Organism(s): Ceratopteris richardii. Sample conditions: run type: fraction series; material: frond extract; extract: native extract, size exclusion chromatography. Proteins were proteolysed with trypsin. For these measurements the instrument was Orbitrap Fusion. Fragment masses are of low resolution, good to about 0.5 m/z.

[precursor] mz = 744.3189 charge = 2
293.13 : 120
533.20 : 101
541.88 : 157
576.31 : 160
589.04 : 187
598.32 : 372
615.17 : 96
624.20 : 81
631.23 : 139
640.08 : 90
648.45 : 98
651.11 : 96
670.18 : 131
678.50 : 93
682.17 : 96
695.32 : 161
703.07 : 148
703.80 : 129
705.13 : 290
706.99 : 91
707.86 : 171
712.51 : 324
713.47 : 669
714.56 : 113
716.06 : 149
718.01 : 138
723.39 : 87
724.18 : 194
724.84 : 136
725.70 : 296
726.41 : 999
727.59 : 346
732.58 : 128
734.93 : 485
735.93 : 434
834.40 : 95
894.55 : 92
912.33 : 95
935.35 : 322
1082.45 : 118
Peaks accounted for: 734.93 precursor-H2O 2+ | 598.32 y10 2+ | 935.35 y8 | 705.13 y6 | 576.31 y5 | 541.88 y9 2+ | 293.13 b2 | 1082.45 y9 | 834.40 y7 | 912.33 b7
Candidate: EYIM(ox)TEENGETR (very strong)
Monoisotopic mass: 1486.6246 Da
Share of listed intensity explained: 27%
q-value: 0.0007
From protein: Uncharacterized protein (KP509_07G019100, A0A8T2UCG8)
Organism: Ceratopteris richardii
Measured neutral mass: 1486.623 Da
Order not fixed by the main ion series: E1-Y2, N8-R12